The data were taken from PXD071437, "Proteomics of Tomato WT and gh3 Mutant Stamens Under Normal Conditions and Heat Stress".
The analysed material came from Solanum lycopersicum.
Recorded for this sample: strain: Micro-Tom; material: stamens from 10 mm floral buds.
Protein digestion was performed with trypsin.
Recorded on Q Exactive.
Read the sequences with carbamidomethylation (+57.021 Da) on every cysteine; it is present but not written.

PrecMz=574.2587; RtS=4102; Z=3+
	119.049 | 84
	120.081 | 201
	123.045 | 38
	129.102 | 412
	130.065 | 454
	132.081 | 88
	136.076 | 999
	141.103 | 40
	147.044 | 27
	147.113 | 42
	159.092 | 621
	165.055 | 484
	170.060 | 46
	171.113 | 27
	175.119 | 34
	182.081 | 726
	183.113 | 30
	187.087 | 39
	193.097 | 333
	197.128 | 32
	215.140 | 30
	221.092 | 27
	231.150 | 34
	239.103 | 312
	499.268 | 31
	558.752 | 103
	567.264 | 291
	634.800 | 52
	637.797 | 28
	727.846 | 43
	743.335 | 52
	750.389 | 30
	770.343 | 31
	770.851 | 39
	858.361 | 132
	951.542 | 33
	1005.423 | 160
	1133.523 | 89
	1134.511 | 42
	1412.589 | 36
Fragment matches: 182.081 = y1 +Y, 239.103 = y2 +G, 1133.523 = b9, 567.264 = b9++, 770.343 = b12++ +YWG, 221.092 = y2-H2O, 558.752 = b9-NH3++, 120.081 = immonium F, 136.076 = immonium Y, 159.092 = immonium W, 770.851 = b12++ isotope
Assignment: KFDDEIRNDYWGY
Assignment confidence: probable, 90%
PTMs: none
Chemical formula: C79H105N19O25
Calculated mass: 1719.7529 Da
Backbone bonds with an ion: 3 of 12
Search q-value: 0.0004
From protein: ATP synthase subunit d, mitochondrial (LOC101248453, A0A3Q7J0T5)
Organism: Solanum lycopersicum
Precursor neutral mass: 1719.754 Da